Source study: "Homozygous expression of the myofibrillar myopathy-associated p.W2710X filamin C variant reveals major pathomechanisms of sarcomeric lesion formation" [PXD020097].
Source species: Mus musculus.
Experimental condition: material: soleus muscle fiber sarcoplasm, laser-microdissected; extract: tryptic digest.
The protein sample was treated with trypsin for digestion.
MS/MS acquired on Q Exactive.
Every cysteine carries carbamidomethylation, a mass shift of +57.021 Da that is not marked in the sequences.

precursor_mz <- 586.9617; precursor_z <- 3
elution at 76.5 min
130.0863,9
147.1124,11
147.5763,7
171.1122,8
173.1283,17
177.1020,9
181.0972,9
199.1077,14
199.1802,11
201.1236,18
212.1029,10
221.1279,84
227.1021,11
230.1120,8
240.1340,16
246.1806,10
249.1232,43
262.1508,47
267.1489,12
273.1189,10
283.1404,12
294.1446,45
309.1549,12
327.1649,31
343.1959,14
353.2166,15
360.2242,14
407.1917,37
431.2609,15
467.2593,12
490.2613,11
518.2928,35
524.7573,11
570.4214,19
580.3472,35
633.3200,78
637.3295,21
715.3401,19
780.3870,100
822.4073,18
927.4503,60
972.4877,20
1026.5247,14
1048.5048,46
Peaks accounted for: 147.1124 (y1 +K) | 246.1806 (y2 +V) | 360.2242 (y3 +N) | 431.2609 (y4 +A) | 518.2928 (y5 +S) | 633.3200 (y6 +D) | 780.3870 (y7 +F) | 927.4503 (y8 +F) | 1026.5247 (y9 +V) | 249.1232 (b2 +TF) | 407.1917 (b4 +AS) | 130.0863 (y1-NH3) | 343.1959 (y3-NH3) | 715.3401 (b7-H2O) | 221.1279 (a2) | 171.1122 (internal PT-CO) | 181.0972 (internal PT-H2O) | 199.1077 (internal PT) | 212.1029 (internal TQ-H2O) | 230.1120 (internal TQ) | 273.1189 (internal SAN) | 309.1549 (internal PTQ-H2O) | 327.1649 (internal PTQ)
Possible identities:
#1 TFASPTQVFFDSANVK, 0.99
Calculated monoisotopic mass: 1757.8625 Da; Mass error: +0.5 ppm; Backbone bonds with an ion: 11 of 15; Protein match: ATP synthase F(1) complex subunit delta, mitochondrial (Atp5f1d, Q9D3D9); Residues: 41-56; Species: Mus musculus; Neutral mass: 1757.863 Da; Specificity: one end was not made by the enzyme; Order not shown by the fragments: T1-F2, A3-S4, P5-Q7